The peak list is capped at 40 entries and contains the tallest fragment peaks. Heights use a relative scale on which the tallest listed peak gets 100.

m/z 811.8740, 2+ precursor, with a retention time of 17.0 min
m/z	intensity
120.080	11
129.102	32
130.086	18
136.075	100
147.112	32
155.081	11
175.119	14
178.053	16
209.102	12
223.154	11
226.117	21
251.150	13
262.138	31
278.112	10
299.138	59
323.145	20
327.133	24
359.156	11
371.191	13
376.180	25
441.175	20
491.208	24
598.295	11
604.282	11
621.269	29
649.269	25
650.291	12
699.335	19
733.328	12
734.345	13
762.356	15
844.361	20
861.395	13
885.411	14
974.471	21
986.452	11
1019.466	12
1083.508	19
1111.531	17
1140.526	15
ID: YYNAHIQEIDNDK - firm, 99%
PTMs: none; Calculated mass: 1621.7372 Da; Bond coverage: 11 of 12; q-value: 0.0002; Protein match: UDP-N-acetylglucosamine transferase subunit ALG13 (Alg13, Q9D8C3); Species: Mus musculus; Observed mass: 1621.733 Da; Order not shown by the fragments: none
Peak assignments:
m/z 147.112: y1
m/z 262.138: y2
m/z 376.180: y3
m/z 491.208: y4
m/z 604.282: y5
m/z 733.328: y6
m/z 861.395: y7
m/z 974.471: y8
m/z 1111.531: y9
m/z 327.133: b2
m/z 441.175: b3
m/z 649.269: b5
m/z 762.356: b6
m/z 1019.466: b8
m/z 129.102: y1-H2O
m/z 130.086: y1-NH3
m/z 359.156: y3-NH3
m/z 844.361: y7-NH3
m/z 299.138: a2
m/z 209.102: AH internal
m/z 223.154: HI-CO internal
m/z 251.150: HI internal
m/z 278.112: YN internal
m/z 323.145: NAH internal
m/z 371.191: IQE internal
m/z 136.075: immonium Y

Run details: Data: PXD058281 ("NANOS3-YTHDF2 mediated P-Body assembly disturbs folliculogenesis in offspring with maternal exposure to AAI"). The specimen is from Mus musculus. Sample details: extract: DDX6 immunoprecipitation. Proteins were digested with trypsin. Setup: Q Exactive HF, HCD.